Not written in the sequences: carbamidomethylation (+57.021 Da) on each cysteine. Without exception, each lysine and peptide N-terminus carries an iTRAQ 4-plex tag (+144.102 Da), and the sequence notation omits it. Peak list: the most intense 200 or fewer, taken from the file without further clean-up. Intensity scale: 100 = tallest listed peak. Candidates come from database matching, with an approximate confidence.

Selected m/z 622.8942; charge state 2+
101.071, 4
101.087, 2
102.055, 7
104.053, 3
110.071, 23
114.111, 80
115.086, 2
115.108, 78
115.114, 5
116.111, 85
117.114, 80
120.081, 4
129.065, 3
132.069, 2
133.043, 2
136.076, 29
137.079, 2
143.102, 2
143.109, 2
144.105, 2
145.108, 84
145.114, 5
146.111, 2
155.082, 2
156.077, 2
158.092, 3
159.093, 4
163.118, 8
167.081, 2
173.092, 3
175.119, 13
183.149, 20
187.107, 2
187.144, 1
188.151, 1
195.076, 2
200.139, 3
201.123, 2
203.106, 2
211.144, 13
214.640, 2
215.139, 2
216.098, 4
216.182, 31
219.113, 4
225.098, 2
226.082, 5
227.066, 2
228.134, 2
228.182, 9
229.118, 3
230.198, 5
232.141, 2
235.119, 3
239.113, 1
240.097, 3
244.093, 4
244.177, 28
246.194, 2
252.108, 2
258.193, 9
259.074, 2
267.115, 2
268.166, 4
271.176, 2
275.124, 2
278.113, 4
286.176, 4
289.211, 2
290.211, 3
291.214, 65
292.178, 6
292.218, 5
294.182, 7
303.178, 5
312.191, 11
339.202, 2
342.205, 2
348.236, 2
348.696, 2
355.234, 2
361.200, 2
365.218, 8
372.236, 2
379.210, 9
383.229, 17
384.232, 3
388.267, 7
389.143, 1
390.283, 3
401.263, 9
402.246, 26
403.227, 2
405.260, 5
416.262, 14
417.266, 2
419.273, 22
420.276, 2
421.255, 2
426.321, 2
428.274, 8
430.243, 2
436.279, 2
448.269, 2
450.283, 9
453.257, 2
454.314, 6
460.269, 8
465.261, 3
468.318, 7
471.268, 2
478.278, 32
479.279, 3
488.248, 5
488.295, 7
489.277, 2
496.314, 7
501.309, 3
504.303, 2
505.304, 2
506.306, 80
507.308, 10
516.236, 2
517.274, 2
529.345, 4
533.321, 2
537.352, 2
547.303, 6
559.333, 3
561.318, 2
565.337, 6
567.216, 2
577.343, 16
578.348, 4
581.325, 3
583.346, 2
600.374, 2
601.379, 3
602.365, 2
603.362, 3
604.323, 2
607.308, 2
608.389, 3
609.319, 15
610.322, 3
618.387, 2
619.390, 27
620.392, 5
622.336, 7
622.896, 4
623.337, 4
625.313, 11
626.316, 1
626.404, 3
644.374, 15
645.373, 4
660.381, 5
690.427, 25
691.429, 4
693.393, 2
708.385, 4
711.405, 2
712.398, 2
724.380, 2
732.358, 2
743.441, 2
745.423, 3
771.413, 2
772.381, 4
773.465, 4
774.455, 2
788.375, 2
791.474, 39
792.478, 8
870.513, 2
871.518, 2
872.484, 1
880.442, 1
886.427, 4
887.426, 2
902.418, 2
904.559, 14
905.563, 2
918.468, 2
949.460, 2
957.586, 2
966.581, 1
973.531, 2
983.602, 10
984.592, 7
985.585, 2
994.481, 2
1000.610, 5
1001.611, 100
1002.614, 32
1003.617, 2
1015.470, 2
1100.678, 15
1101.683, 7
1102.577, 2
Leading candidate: VPLTALSQK
Conf.: 99%
Calculated mass: 1243.7744 Da | Precursor mass error: -0.4 ppm | Cleavages seen: 8 of 8 | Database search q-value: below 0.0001 | Order not fixed by the main ion series: none
Fragment matches: y1 at 291.21; y2 at 419.27; y3 at 506.31; y4 at 619.39; y5 at 690.43; y6 at 791.47; y7 at 904.56; y8 at 1001.61; y8(2+) at 501.31; b1 at 244.18; b3 at 454.31; b5 at 626.40; y2-H2O at 401.26; y2-NH3 at 402.25; y3-H2O at 488.30; y3-NH3 at 489.28; y4-H2O at 601.38; y4-NH3 at 602.37; y6-H2O at 773.47; y6-NH3 at 774.46; y8-H2O at 983.60; y8-NH3 at 984.59; b4-H2O at 537.35; b5-H2O at 608.39; a1 at 216.18; a3 at 426.32; p(2+) at 622.90; int TA-H2O at 155.08; int TA at 173.09; int PL-CO at 183.15; int LT-CO at 187.14; int LS at 201.12; int PL at 211.14; int LT at 215.14; int SQ at 216.10; int LTA-H2O at 268.17; int LTA at 286.18; int PLT-H2O at 294.18; int PLT at 312.19; int PLTA at 383.23; int PLTAL at 496.31; int PLTALS at 583.35; Imm-Q at 101.07; intact tag at 145.11; reporter at 114.11; reporter at 115.11; reporter at 115.11; reporter at 116.11; reporter at 117.11; intact tag 13C at 146.11; y1 13C at 292.22; int PLTA 13C at 384.23; y2 13C at 420.28; y3 13C at 507.31; y4 13C at 620.39; y5 13C at 691.43; y6 13C at 792.48; y7 13C at 905.56; y8 13C at 1002.61; y8 13C2 at 1003.62

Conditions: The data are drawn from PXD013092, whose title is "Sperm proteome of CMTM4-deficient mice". The sample originates from Mus musculus. Cmtm4 knockout mice made by CRISPR-Cas9 show male infertility. Sperm proteins from pooled knockout and wild-type mice were compared by iTRAQ-labelled quantitative proteomics. Recorded for this sample: material: sperm; itraq mix: Cmtm4 knockout and wild type. The sample was digested using trypsin. MS used: Q Exactive.